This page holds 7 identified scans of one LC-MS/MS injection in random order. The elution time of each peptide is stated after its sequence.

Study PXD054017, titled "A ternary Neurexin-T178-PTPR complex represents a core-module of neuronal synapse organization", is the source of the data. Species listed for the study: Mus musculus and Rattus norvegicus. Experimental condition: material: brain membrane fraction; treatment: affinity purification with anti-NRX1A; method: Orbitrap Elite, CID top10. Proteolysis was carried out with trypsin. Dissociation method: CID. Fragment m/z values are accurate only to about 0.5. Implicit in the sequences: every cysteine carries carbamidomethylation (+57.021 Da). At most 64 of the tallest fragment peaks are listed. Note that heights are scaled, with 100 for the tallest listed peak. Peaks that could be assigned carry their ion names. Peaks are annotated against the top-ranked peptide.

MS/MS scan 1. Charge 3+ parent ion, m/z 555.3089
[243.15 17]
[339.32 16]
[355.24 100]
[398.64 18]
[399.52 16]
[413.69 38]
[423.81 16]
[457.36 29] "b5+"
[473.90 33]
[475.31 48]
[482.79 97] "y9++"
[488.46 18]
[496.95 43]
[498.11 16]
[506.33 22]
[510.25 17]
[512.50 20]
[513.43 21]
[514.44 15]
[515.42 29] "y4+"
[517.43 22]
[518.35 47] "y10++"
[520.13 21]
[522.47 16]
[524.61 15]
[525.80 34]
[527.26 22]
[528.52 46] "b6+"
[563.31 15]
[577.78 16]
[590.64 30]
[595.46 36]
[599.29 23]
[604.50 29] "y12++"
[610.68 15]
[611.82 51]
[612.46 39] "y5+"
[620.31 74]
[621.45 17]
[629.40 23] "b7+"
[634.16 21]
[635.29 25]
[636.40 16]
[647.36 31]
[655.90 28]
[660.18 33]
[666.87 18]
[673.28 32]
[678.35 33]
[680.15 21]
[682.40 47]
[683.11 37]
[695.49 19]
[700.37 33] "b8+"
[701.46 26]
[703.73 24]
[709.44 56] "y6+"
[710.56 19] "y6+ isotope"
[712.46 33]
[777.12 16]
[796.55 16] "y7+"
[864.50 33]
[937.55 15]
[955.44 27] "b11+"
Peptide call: ASQGLATAPASPPVLQR
Probability: 0.99
Retention time: 45.2 min

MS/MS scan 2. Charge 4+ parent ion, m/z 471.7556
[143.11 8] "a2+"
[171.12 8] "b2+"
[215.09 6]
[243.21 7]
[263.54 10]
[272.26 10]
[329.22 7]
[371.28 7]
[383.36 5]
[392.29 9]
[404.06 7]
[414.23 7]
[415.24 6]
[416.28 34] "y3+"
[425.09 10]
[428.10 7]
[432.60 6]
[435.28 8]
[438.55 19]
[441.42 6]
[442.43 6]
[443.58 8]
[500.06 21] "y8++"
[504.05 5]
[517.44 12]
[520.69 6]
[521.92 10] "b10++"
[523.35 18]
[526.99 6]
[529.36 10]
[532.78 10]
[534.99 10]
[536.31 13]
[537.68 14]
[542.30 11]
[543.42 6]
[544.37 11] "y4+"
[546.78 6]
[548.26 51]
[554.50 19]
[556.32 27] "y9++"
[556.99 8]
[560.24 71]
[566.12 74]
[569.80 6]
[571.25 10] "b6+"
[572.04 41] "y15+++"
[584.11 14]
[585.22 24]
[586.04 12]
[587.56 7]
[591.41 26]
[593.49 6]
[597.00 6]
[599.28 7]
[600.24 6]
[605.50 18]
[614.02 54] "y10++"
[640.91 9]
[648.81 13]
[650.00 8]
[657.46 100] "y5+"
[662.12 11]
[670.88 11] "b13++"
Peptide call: GLQNSASDLRGQLQQLR
Probability: 0.99
Retention time: 52.0 min

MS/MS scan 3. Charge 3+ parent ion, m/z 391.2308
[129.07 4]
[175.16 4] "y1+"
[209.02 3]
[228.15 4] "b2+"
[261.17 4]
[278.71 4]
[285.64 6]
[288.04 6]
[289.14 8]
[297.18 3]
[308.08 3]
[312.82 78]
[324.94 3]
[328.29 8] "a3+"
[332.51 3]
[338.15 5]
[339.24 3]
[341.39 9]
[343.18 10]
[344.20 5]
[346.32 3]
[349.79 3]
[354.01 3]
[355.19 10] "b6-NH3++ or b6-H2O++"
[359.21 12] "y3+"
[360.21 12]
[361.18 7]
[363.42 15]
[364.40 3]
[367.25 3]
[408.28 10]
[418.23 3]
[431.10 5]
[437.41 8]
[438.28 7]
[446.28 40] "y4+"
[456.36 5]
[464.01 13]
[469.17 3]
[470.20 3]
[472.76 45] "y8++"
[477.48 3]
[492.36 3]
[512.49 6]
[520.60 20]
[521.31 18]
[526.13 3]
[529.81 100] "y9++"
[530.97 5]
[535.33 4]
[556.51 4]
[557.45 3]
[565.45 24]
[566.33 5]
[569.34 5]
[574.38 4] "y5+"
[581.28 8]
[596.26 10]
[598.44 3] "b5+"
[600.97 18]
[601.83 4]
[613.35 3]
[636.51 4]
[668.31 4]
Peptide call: INKEIQSALR
Probability: 0.99
Retention time: 31.3 min

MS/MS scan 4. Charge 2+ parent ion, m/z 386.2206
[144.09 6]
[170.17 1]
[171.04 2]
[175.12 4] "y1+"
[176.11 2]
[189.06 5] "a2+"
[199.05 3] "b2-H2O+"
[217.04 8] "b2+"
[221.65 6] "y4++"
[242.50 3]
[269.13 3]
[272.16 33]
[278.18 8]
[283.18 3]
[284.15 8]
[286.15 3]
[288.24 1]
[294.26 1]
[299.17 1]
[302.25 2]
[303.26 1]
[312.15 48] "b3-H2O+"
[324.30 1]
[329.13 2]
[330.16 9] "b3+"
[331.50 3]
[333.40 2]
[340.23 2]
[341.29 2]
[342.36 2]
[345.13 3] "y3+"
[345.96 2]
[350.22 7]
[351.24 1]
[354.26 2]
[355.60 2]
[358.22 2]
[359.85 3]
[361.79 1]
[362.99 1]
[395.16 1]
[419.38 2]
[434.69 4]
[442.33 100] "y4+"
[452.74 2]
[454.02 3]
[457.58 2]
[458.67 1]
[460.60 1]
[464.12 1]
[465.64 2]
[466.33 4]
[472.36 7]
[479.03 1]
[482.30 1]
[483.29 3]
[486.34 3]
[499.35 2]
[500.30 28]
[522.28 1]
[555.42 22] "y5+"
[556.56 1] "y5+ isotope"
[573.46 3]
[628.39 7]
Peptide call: DTLPGLR
Probability: 0.90
Other candidates: RDGIIPT (prob. 0.05)
Retention time: 38.5 min

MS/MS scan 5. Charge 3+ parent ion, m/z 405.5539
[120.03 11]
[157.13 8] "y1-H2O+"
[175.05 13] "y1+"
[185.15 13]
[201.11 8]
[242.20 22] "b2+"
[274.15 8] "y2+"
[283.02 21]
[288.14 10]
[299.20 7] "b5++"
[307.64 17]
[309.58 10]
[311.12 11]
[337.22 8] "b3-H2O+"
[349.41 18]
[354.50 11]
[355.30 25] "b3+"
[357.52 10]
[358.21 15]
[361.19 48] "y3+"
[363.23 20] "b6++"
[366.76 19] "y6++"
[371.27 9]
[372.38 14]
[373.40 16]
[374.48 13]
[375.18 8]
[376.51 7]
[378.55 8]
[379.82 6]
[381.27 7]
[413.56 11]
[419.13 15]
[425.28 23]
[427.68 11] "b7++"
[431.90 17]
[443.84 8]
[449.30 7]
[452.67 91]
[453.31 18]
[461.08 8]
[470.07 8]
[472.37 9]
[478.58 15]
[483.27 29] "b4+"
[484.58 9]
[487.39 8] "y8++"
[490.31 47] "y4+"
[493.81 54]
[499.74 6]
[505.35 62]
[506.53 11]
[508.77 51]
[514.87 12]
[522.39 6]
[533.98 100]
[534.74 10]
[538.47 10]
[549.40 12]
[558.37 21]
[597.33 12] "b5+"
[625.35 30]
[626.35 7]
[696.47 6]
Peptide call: LQLQNQESVR
Probability: 0.99
Retention time: 31.1 min

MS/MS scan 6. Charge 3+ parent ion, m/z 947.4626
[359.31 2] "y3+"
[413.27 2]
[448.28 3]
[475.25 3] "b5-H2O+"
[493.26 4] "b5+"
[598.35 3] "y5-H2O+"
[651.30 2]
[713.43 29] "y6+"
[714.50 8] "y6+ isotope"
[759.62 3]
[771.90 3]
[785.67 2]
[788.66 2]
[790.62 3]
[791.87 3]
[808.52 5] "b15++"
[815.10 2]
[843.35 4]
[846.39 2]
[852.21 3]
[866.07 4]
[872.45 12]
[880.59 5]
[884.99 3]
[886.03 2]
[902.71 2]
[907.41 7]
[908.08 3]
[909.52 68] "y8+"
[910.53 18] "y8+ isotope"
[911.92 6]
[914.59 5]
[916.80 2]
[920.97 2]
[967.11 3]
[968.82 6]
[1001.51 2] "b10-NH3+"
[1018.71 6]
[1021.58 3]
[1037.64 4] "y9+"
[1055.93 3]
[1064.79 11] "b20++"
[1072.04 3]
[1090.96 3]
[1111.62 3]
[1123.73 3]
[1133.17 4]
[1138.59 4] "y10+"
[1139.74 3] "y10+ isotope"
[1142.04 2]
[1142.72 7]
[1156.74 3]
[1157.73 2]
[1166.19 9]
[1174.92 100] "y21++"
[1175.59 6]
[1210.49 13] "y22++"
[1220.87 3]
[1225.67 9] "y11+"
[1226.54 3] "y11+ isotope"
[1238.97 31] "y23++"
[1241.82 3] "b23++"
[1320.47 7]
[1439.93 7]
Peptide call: NSYGAPAEDIKQNQVSTQPVPQEPSR
Probability: 0.99
Retention time: 41.2 min

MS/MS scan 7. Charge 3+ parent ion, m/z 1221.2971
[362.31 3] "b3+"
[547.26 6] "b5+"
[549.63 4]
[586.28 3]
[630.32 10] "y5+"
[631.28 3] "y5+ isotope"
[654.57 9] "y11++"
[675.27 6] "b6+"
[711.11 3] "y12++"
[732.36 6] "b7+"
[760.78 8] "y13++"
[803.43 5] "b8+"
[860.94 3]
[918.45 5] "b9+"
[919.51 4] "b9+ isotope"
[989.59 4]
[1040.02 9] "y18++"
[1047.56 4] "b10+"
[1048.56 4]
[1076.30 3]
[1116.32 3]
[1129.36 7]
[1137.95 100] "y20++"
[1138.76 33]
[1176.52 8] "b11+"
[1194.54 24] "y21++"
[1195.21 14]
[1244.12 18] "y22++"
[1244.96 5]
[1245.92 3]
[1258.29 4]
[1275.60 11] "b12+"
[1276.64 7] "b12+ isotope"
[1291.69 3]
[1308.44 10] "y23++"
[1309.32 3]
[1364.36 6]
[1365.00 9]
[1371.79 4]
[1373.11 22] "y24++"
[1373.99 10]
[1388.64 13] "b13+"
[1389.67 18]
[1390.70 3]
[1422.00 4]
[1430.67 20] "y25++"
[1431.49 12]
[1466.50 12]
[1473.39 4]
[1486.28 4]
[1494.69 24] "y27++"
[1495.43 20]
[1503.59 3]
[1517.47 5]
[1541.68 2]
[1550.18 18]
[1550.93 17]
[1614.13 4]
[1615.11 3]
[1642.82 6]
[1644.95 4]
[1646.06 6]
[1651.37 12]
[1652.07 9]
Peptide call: (pyro)-QHLGQQGADEEVIPVTQETVVLPIPVRDTPQER
Probability: 0.99
Retention time: 70.1 min